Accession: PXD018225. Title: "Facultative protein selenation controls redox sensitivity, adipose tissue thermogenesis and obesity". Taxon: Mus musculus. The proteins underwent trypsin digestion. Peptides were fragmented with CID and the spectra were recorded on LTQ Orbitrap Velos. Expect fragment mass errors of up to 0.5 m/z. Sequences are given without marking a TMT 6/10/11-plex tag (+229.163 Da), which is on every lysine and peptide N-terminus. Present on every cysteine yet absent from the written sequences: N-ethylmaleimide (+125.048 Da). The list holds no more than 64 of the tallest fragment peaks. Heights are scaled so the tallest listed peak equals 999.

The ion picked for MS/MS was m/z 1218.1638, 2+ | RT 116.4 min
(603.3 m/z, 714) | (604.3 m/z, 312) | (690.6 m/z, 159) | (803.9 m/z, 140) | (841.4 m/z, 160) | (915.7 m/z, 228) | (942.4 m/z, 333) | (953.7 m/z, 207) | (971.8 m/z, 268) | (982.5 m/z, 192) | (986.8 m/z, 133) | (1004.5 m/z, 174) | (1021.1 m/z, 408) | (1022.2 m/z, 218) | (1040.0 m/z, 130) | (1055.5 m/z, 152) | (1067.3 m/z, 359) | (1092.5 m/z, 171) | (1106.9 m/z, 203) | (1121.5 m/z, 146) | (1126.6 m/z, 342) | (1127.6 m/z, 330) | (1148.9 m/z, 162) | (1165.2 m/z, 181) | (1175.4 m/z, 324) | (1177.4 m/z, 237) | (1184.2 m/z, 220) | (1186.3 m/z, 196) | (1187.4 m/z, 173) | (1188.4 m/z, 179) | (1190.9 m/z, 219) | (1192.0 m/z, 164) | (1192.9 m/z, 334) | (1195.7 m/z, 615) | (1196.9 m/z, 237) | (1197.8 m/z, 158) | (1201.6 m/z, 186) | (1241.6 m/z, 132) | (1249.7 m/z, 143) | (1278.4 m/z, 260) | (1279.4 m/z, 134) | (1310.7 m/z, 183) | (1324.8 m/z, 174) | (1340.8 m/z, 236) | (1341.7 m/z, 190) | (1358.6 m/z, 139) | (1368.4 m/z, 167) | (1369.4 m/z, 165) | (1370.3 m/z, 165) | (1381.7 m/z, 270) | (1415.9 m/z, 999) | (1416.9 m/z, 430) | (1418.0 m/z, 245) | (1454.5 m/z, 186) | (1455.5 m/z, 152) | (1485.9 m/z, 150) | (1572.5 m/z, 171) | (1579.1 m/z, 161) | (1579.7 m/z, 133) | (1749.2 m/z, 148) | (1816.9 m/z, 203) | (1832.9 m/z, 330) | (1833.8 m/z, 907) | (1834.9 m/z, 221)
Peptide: EEDPLELANTLYNNTIK
Match confidence: 90%
Chemical formula: C102[13C]8H177N23[15N]2O36
Theoretical neutral mass: 2434.2997 Da
Precursor error: +5.5 ppm
Bonds covered: 5 of 16
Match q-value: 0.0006
Stretches of unproven order: E1-D3, P4-E6, T10-K17
Annotated peaks: 1195.7 (y8), 1832.9 (y14), 603.3 (b3 +EED), 942.4 (b6 +PLE), 1055.5 (b7 +L), 1126.6 (b8 +A), 604.3 (b3 13C), 1196.9 (y8 13C)